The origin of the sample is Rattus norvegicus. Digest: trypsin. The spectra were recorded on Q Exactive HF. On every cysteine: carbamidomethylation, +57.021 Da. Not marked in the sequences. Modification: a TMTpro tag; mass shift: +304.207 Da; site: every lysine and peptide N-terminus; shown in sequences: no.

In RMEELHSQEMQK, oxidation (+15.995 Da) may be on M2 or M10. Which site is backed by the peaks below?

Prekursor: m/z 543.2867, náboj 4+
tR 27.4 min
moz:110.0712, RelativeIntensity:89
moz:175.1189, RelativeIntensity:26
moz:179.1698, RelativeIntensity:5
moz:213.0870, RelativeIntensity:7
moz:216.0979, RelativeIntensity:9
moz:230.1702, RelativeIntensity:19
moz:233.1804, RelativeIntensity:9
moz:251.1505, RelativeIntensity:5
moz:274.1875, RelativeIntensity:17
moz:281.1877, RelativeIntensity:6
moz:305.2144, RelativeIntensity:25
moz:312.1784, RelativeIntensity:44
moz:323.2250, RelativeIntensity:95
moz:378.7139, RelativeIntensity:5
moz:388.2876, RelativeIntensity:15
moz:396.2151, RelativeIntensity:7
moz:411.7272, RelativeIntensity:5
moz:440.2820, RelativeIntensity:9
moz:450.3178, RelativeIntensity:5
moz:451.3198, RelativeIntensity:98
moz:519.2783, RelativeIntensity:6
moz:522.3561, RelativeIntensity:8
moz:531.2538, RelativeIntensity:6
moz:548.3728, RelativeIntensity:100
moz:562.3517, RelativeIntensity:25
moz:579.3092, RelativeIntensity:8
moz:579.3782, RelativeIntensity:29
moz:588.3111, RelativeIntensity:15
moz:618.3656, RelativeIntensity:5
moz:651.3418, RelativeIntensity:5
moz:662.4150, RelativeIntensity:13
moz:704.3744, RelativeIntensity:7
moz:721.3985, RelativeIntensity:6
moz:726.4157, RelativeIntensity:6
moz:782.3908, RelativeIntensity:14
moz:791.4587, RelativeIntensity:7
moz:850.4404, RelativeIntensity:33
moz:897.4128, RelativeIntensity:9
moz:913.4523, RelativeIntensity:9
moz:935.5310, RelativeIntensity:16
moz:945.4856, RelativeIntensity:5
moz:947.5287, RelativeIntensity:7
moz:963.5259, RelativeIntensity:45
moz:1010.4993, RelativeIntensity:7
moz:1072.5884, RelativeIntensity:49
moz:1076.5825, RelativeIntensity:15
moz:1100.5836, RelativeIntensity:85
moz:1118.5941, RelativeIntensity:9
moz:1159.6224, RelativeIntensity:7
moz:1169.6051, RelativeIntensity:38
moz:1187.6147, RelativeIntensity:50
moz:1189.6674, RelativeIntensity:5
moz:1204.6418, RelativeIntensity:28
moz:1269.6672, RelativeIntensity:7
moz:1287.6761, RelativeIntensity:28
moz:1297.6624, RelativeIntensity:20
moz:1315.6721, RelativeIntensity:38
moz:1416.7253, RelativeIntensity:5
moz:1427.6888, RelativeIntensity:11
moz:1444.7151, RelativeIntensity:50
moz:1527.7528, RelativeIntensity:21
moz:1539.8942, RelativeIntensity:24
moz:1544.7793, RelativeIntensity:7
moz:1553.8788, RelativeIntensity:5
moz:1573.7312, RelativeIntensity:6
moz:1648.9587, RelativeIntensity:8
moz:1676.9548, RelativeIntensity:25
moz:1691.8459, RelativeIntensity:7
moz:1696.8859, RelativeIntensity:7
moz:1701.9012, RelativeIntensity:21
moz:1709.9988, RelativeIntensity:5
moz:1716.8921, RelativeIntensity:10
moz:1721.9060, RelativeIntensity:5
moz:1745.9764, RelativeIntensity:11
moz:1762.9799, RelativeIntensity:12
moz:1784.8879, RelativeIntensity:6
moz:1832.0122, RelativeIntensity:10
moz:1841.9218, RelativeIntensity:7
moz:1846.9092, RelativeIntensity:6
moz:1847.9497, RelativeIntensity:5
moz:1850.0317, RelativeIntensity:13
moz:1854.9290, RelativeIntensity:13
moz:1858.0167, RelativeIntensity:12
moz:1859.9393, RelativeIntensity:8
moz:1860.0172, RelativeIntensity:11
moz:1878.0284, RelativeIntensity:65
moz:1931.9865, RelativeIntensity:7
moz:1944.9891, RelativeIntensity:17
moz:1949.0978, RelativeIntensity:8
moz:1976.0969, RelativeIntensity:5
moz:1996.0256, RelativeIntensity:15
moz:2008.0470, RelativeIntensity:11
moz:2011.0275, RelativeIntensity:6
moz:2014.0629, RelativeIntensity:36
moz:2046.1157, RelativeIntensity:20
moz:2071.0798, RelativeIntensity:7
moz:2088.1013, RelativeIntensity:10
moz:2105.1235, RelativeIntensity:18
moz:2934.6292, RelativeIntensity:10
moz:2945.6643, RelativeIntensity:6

With the modification on M10 there is a fit to b6 at 1100.5836, b7 at 1187.6147 and b9 at 1444.7151; with it on M2 there is not. The modification is on M10: RMEELHSQEM(+15.99)QK.

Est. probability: 99%
Peak labels: 451.3198 -> y1 +K | 579.3782 -> y2 +Q | 726.4157 -> y3 +M(+15.99) | 721.3985 -> b3 +RME | 850.4404 -> b4 +E | 963.5259 -> b5 +L | 1100.5836 -> b6 +H | 1187.6147 -> b7 +S | 1315.6721 -> b8 +Q | 1444.7151 -> b9 +E | 531.2538 -> b10+++ +M(+15.99) | 562.3517 -> y2-NH3 | 662.4150 -> y3-CH4SO | 791.4587 -> y4-CH4SO | 704.3744 -> b3-NH3 | 1169.6051 -> b7-H2O | 1297.6624 -> b8-H2O | 1427.6888 -> b9-NH3 | 1527.7528 -> b10-CH4SO | 1573.7312 -> b10-H2O | 935.5310 -> a5 | 1072.5884 -> a6 | 1159.6224 -> a7 | 1287.6761 -> a8 | 1416.7253 -> a9 | 110.0712 -> immonium H | 305.2144 -> cleaved tag